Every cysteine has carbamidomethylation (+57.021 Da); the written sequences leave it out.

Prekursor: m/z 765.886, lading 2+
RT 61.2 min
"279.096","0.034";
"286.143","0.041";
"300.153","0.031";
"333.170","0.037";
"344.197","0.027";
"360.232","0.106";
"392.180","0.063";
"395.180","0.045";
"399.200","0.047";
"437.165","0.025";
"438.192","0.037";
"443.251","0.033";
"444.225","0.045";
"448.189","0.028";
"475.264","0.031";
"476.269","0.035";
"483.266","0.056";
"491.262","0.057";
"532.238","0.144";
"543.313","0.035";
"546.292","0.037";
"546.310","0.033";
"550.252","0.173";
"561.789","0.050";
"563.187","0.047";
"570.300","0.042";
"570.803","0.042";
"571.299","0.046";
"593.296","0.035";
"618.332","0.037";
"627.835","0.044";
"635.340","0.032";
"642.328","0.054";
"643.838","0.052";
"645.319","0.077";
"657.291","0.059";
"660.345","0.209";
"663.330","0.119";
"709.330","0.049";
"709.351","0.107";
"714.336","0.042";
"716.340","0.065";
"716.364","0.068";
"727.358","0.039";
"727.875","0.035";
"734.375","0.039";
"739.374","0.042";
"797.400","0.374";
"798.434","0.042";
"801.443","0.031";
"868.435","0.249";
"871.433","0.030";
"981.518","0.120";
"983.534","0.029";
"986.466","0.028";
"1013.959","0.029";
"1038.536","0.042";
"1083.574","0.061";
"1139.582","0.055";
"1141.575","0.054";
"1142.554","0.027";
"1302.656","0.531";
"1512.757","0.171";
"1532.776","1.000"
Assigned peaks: y3+ +GKR (360.23), y4+ +D (475.26), y5+ +A (546.29), y6+ +N (660.35), y7+ +H (797.40), y7++ (399.20), y8+ +A (868.44), y9+ +I (981.52), y9++ (491.26), y11+ +GT (1139.58), y11++ (570.30), y12+ +Y (1302.66), y13++ +D (709.35), b3+ +IDY (392.18), b5+ +GT (550.25), b6+ +I (663.33), b7+ +A (734.38), b8+ +H (871.43), y6-H2O+ (642.33), y11-NH3++ (561.79), b5-H2O+ (532.24), b6-H2O+ (645.32), b7-H2O+ (716.36), a6+ (635.34), int(DY) (279.10), int(DYGT) (437.17), y11++ iso1 (570.80)
Best match: IDYGTIAHNADGKR
Assignment confidence: very high, 99%
Molecular formula: C65H103N21O22
Intensity explained: 53%
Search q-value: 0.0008
Observed mass: 1529.757 Da
Cleavage: one end was not made by the enzyme

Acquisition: The sample originates from Flavobacterium johnsoniae. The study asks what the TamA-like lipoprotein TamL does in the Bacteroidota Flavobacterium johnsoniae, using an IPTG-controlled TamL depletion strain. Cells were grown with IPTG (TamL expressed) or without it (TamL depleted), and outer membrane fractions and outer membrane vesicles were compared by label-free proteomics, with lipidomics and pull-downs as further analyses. Sample details: medium: CYE medium. The digest was prepared with trypsin. Recorded on timsTOF Pro.